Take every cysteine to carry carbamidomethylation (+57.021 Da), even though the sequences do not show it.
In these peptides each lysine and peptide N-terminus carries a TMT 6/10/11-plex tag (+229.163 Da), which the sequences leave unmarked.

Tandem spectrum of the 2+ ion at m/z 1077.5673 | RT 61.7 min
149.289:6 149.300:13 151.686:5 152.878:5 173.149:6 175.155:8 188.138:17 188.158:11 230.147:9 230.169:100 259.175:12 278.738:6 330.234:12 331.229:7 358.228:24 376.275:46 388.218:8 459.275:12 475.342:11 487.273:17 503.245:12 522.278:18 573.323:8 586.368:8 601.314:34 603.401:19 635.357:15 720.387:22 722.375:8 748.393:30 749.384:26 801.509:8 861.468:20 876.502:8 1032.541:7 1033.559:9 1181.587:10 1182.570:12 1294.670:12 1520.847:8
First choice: QENFILGSCGTDQVK
Confidence: confident, 99%
Formula: C87[13C]8H154N22[15N]2O30S
Mass error: +0.4 ppm
Matched intensity: 59%
Bonds covered: 9 of 14
Order taken from the database: L6-C9, G10-D12
Labelled peaks:
- 376.28: y1
- 475.34: y2
- 603.40: y3
- 876.50: y6
- 358.23: b1
- 487.27: b2
- 601.31: b3
- 748.39: b4
- 861.47: b5
- 586.37: y3-NH3
- 330.23: a1
- 459.28: a2
- 573.32: a3
- 720.39: a4
- 230.17: cleaved tag

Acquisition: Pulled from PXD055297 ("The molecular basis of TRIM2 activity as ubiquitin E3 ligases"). Species in the dataset: Homo sapiens and Mus musculus. Conditions of this sample: method: TMT isobaric labelling, high pH reversed-phase fractionation, nanoLC-MS/MS DDA; fraction: fraction 11. Proteins were digested with trypsin. The data were collected using HCD fragmentation.